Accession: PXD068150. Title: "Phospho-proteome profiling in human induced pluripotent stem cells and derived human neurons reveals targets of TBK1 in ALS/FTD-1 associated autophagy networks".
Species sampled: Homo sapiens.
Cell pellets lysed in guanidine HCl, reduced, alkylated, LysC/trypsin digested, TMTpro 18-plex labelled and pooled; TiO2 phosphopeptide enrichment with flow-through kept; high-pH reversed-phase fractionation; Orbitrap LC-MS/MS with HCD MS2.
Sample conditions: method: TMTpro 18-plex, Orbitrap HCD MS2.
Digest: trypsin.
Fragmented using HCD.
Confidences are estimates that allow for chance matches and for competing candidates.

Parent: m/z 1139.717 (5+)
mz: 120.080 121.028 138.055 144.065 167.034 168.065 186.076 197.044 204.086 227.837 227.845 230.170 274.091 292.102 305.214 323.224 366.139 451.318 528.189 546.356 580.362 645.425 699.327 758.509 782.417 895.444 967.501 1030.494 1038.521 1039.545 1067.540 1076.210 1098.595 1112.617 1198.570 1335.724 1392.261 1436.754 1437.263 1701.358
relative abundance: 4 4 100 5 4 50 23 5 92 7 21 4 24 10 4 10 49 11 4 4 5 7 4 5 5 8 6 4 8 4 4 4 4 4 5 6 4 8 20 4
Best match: not identified
Precursor neutral mass: 5693.549 Da